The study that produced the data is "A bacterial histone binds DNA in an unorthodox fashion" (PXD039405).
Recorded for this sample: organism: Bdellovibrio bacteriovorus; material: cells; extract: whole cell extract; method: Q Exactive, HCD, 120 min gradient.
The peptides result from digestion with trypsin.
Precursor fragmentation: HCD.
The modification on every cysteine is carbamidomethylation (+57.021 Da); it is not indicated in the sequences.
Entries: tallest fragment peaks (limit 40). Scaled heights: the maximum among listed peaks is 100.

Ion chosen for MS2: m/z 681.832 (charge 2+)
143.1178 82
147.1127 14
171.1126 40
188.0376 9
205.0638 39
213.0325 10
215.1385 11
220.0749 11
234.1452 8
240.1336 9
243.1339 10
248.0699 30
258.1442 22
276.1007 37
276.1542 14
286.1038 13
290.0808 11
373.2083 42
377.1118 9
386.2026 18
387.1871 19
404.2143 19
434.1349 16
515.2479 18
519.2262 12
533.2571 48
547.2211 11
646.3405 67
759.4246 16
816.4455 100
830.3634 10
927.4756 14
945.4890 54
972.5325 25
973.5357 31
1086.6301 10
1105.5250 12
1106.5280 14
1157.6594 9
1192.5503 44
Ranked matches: {"GISCEGIIEQEK": "firm"}
Intensity explained: 75% | Bonds covered: 10 of 11 | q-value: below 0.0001 | From protein: Universal stress protein (B9G79_03385, A0A1Z3N5C2) | Protein positions: 244-255 | Species: Bdellovibrio bacteriovorus
Labelled peaks:
mz,ion
147.1127,y1
276.1542,y2
404.2143,y3
533.2571,y4
646.3405,y5
759.4246,y6
816.4455,y7
945.4890,y8
1105.5250,y9
1192.5503,y10
171.1126,b2
258.1442,b3
547.2211,b5
386.2026,y3-18
387.1871,y3-17
515.2479,y4-18
927.4756,y8-18
240.1336,b3-18
143.1178,a2
519.2262,a5
215.1385,int(IE-28)
220.0749,int(SC-28)
243.1339,int(IE)
248.0699,int(SC)
290.0808,int(CE)
377.1118,int(SCE)
434.1349,int(SCEG)
1106.5280,y9 isotope